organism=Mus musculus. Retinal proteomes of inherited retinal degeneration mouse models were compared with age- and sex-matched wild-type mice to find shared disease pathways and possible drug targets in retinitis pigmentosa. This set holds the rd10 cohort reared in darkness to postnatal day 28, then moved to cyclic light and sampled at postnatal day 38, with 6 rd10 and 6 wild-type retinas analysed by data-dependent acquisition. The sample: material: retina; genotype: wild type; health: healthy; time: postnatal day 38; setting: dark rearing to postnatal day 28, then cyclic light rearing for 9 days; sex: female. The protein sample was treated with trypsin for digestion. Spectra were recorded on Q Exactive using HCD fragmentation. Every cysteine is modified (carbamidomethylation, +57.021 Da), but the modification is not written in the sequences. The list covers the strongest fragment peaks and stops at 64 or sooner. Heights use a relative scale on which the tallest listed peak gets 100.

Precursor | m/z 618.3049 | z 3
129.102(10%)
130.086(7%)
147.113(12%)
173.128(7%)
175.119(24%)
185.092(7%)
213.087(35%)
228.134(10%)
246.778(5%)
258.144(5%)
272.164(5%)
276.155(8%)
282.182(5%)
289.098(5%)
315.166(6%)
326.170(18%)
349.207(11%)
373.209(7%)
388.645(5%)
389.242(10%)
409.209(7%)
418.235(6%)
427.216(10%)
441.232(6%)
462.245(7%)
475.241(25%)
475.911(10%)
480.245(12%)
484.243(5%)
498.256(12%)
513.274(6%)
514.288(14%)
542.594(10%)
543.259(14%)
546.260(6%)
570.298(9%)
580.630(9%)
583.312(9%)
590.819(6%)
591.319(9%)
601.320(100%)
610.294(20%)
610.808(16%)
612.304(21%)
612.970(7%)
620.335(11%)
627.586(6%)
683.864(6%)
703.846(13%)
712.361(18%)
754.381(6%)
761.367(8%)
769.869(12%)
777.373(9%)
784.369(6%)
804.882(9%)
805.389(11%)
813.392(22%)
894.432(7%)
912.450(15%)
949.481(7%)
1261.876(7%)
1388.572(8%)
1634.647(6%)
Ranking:
#1 GGLSDGEGPPGGRGEAQRR (90%)
Mods: none | Calculated mass: 1851.8936 Da | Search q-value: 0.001 | Taxon: Mus musculus | Residues the ladder does not order: G1-L3, G6-G8, P9-R18
Marked peaks: y1 +R 175.119; y11 2+ 590.819; y14 2+ +GEG 712.361; y15 2+ +D 769.869; y16 2+ +S 813.392; y16 3+ 542.594; b3 +GGL 228.134; b4 +S 315.166; y14-NH3 2+ 703.846; y15-NH3 2+ 761.367; y16-NH3 2+ 804.882; precursor-H2O 3+ 612.304; int(GLS) 258.144; y16-NH3 2+ isotope 805.389